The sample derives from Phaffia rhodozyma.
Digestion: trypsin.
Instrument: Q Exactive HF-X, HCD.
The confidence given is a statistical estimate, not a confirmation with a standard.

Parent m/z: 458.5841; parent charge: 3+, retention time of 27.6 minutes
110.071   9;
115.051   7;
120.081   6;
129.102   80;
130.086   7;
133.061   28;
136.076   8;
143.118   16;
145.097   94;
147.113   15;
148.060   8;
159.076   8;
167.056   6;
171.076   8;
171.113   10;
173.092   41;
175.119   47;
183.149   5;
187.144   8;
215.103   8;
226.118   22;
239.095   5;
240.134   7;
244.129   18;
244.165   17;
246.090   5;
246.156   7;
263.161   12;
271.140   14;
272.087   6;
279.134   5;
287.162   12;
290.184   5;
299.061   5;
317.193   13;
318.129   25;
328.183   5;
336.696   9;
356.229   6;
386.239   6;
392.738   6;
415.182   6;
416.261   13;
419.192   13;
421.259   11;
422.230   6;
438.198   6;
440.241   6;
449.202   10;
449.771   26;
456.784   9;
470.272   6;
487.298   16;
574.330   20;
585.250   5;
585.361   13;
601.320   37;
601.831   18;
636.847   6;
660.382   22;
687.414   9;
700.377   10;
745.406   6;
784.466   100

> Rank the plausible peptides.
TASSDKPLSAVAAR
Match confidence: very strong, 99%

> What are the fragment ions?
int AV-CO (143.118); a2+ (145.097); int AS (159.076); int AV (171.113); b2+ (173.092); y1+ (175.119); int DK (244.129); y2+ (246.156); y3+ (317.193); y8++ (392.738); y4+ (416.261); y9++ (456.784); y5-NH3+ (470.272); y5+ (487.298); y6+ (574.330); y13++ (636.847); y7+ (687.414); y8+ (784.466)